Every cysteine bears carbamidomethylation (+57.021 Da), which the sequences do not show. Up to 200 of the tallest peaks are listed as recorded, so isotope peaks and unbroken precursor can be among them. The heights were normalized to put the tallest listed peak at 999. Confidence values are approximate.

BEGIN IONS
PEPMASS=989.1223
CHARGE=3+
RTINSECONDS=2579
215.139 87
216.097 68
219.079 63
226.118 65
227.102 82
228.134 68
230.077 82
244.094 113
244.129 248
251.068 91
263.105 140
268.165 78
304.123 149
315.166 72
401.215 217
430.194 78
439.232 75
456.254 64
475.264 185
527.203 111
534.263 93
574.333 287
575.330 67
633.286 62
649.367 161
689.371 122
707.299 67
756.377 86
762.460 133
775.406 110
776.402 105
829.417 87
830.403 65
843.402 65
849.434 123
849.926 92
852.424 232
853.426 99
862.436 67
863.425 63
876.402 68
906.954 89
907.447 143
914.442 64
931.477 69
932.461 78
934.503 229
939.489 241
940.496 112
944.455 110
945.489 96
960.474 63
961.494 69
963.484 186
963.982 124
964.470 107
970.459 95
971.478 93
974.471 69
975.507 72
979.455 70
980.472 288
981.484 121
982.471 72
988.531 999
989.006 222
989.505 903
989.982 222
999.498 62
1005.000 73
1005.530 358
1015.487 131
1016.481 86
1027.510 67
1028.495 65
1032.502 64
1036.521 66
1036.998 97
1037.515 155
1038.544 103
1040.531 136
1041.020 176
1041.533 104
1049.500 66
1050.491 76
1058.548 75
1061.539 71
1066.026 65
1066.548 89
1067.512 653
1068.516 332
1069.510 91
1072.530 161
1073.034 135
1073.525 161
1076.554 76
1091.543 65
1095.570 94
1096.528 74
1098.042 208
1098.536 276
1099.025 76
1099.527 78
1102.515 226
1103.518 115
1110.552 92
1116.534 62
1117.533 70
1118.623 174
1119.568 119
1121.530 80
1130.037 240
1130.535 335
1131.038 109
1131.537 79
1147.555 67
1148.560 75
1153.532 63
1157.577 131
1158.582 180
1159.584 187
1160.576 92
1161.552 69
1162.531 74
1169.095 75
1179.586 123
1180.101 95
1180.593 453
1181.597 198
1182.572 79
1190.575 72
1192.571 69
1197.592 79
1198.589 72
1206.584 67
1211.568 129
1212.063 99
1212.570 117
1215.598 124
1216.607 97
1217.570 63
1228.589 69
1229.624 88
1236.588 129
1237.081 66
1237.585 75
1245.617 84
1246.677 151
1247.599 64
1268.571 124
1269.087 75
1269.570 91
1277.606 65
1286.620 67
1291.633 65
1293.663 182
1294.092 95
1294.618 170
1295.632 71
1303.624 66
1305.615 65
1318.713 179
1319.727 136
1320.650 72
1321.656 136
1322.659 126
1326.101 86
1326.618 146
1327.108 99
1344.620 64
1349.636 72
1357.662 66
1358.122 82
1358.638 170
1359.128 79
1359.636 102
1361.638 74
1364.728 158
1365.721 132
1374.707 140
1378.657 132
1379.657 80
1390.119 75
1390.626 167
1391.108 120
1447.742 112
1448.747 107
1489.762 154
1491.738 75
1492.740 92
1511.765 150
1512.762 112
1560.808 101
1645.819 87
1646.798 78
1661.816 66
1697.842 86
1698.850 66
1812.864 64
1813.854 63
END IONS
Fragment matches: y4 at 475.264; y5 +V at 574.333; y6 +D at 689.371; y7 +Y at 852.424; y8 +Q at 980.472; y9 +S at 1067.512; y9^2 at 534.263; y10 +I at 1180.593; y11 +L at 1293.663; y12 +A at 1364.728; y13 +M(ox) at 1511.765; y13^2 at 756.377; y15 +SV at 1697.842; y15^2 at 849.434; y16 +D at 1812.864; y16^2 at 906.954; y17^2 +L at 963.484; y18^2 +M(ox) at 1036.998; y19^2 +A at 1072.530; y20^2 +D at 1130.037; y21^2 +Y at 1211.568; y22^2 +N at 1268.571; y23^2 +D at 1326.101; y24^2 +A at 1361.638; y25^2 +G at 1390.119; b3 +SVG at 244.129; b4 +A at 315.166; b5 +D at 430.194; b7 +NY at 707.299; y3-17 at 401.215; y9-18 at 1049.500; y9-17 at 1050.491; y18-64^2 at 1005.000; y18-17^2 at 1028.495; y20-64^2 at 1098.042; y20-17^2 at 1121.530; y22-64^2 at 1236.588; b3-18 at 226.118; b6-17 at 527.203; int VGA at 228.134; int GAD at 244.094; y7 13C at 853.426; y17^2 13C at 963.982; y8 13C at 981.484; y9 13C at 1068.516; y9 13C2 at 1069.510; y19^2 13C at 1073.034; y20-64^2 13C at 1098.536; y20^2 13C at 1130.535; y20^2 13C2 at 1131.038; y20^2 13C3 at 1131.537; y10 13C at 1181.597; y21^2 13C at 1212.063; y21^2 13C2 at 1212.570; y22-64^2 13C at 1237.081; y22-64^2 13C2 at 1237.585; y12 13C at 1365.721; y25^2 13C at 1390.626; y13 13C at 1512.762; y15 13C at 1698.850; y16 13C at 1813.854
Candidate peptides:
#1 SVGADNYDAM(ox)LDSVM(ox)ALISQYDVGRDK: very strong
Elemental formula: C124H197N33O47S2; Monoisotopic mass: 2964.3481 Da; Error: -1.0 ppm; Bond coverage: 21 of 26; Protein: VWFA domain-containing protein (PMEA_00009234, A0AAU9WQ06); Position in protein: 32-58; Neutral mass: 2964.345 Da; Residues whose order the peaks leave open: S1-V2, S13-V14, G24-K27

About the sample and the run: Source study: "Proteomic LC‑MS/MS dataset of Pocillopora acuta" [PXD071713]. Material from Pocillopora acuta was analysed. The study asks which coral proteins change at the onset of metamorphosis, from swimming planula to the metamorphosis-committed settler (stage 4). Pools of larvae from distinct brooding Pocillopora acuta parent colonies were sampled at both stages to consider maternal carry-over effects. Sample conditions: material: whole larvae (pool of 10); time: planula larva. enzyme=trypsin. Tandem mass spectra were obtained on Q Exactive HF by means of HCD fragmentation.